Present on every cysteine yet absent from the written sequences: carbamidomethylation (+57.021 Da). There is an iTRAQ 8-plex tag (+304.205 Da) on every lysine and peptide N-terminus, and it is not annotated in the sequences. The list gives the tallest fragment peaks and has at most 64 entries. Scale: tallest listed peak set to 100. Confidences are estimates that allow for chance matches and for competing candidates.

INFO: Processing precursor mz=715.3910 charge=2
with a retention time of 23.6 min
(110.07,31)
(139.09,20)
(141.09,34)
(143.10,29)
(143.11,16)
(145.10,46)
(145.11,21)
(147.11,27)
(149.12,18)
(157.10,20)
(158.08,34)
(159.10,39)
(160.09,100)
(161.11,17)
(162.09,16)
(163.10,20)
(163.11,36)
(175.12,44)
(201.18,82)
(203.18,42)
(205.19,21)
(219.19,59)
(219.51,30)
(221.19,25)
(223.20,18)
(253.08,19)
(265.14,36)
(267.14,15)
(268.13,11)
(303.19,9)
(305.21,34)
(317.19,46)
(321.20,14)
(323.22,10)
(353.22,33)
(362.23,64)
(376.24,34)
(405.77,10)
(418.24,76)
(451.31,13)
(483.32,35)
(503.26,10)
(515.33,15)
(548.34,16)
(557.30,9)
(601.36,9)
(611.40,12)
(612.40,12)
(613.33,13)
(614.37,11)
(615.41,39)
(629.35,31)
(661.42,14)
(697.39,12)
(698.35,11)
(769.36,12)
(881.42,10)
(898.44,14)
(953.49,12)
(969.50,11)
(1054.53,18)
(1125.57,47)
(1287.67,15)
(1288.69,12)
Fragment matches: 110.07 is imm(H), 175.12 is y1, 317.19 is y3, 503.26 is y5, 548.34 is b3, 557.30 is b8^2, 661.42 is b4, 769.36 is y7, 953.49 is y9, 1054.53 is y10
Suggested sequence: ATALHEADAAR (0.85)
PTMs: only the fixed ones; Chemical formula: C53[13C]7H100N19[15N]O20; Precursor error: +3.3 ppm; Intensity explained: 13%; Bonds covered: 7 of 10; Protein match: Paramyosin (C7M84_006921, A0A3R7QCP1); Protein positions: 425-435; Cleavage: one end was not made by the enzyme

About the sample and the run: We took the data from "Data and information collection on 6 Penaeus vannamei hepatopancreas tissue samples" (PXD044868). The analysed material came from Penaeus vannamei. Sample conditions: material: hepatopancreas; treatment: white spot syndrome virus infection; time: 12 h post infection. Protease: trypsin. Instrument: Q Exactive HF.